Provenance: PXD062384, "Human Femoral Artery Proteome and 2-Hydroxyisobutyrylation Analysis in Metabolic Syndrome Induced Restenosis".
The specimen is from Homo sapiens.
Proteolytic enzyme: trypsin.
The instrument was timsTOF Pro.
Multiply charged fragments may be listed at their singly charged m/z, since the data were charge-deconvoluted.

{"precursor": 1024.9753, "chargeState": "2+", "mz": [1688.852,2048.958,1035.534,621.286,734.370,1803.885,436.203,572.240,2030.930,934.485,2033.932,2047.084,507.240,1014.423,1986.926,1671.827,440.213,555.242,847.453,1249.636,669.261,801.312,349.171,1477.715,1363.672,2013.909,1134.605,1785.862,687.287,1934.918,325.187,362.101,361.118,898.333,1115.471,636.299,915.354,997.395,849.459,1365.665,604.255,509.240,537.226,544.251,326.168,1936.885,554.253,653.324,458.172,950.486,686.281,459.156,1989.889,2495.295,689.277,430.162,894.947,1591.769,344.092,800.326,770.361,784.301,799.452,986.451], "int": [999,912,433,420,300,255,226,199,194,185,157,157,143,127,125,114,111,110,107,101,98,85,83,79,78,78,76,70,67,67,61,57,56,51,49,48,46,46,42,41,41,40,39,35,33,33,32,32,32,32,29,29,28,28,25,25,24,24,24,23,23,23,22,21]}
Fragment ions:
| m/z | ion |
|---|---|
| 349.171 | y3 +SDK |
| 436.203 | y4 +S |
| 507.240 | y5 +A |
| 621.286 | y6 +N |
| 734.370 | y7 +L |
| 847.453 | y8 +L |
| 934.485 | y9 +S |
| 1035.534 | y10 +T |
| 1134.605 | y11 +V |
| 1363.672 | y13 +DN |
| 1477.715 | y14 +N |
| 361.118 | b3 +NMD |
| 458.172 | b4 +P |
| 800.326 | b7 +LND |
| 604.255 | y6-NH3 |
| 1785.862 | y17-NH3 |
| 344.092 | b3-NH3 |
| 325.187 | internal-PLN |
| 440.213 | internal-DPLN |
| 653.324 | internal-PLNDNV |
Call: NMDPLNDNVTSLLNASSDK with an M+1 precursor
Match confidence: probable
Modified residues: none
Monoisotopic mass: 2046.9528 Da
Matched intensity: 35%
Neutral mass: 2047.936 Da (M+1 peak)
Residues the ladder does not order: N1-D3, S17-K19